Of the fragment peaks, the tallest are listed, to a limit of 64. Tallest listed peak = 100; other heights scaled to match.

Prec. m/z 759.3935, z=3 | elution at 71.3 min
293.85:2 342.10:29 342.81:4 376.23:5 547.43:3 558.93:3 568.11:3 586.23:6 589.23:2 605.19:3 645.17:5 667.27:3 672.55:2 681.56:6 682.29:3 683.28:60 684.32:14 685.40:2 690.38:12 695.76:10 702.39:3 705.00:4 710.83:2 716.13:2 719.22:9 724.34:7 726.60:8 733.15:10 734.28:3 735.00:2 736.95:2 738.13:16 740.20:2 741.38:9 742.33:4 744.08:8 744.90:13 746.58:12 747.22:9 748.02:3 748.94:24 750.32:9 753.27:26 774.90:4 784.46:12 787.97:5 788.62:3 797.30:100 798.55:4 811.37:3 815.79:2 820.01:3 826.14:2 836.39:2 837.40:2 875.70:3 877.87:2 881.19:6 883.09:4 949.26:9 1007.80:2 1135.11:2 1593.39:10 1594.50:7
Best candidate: [TMT6plex]-GC[Carbamidomethyl]QC[Carbamidomethyl]DVSVEDLTPPLK[TMT6plex]
Conf.: 0.90
Modified residues: a TMT 6/10/11-plex tag on the N-terminus, carbamidomethylation on C2, carbamidomethylation on C4 and a TMT 6/10/11-plex tag on K16 | Chemical formula: C91[13C]8H164N22[15N]2O32S2 | Matched intensity: 54% | Bond coverage: 6 of 15 | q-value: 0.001 | Species: Mus musculus | Residues the ladder does not order: G1-V6, S7-D10, P14-L15
Fragment matches: 342.10 = y4²⁺, 376.23 = y1, 586.23 = y3, 683.28 = y4, 684.32 = y4 isotope, 690.38 = b10²⁺, 738.13 = b11-H2O²⁺ or b11-NH3²⁺, 746.58 = b11²⁺, 753.27 = precursor-H2O³⁺, 784.46 = y5, 797.30 = b12²⁺, 949.26 = b6

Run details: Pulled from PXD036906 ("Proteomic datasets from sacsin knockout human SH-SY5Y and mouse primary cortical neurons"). The sample was taken from Mus musculus. The protein sample was treated with trypsin for digestion. Fragmentation | CID. Fragment masses are of low resolution, good to about 0.5 m/z.